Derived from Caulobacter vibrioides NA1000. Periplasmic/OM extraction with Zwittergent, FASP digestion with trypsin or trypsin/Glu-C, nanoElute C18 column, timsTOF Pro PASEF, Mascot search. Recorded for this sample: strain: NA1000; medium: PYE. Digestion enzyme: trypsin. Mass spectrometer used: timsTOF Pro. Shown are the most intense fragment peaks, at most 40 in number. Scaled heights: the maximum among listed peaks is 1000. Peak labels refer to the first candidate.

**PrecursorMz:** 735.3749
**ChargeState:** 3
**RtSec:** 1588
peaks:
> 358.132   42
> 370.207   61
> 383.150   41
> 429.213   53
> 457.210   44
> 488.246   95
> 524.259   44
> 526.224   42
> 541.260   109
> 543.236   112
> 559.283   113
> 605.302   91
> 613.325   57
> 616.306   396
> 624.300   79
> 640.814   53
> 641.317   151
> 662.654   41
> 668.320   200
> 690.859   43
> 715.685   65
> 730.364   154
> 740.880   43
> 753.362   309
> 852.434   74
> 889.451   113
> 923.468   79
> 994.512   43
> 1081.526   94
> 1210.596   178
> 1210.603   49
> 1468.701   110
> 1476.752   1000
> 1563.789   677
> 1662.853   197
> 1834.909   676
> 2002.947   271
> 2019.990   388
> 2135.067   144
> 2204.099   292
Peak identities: 488.246 -> y4, 559.283 -> y5 +A, 616.306 -> y6 +G, 753.362 -> y7 +H, 852.434 -> y8 +V, 923.468 -> y9 +A, 994.512 -> y10 +A, 1081.526 -> y11 +S, 605.302 -> y13++ +GA, 640.814 -> y14++ +A, 1476.752 -> y16 +PV, 1563.789 -> y17 +S, 1662.853 -> y18 +V, 889.451 -> y19++ +D, 1834.909 -> y20 +G, 2019.990 -> y22 +GQ, 370.207 -> b4, 641.317 -> b7 +GDV, 1210.603 -> b14, 730.364 -> y16-NH3++, 2002.947 -> y22-NH3, 624.300 -> b7-NH3, 2204.099 -> p, 358.132 -> internal-GQGD
Top candidate: AIGQGDVSPVAGASAAVHGAPTDR (prob. 0.99)
PTMs: none
Error: +2.1 ppm
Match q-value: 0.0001
Source protein: DUF4136 domain-containing protein (CCNA_03437, A0A0H3CCA5)
Species: Caulobacter vibrioides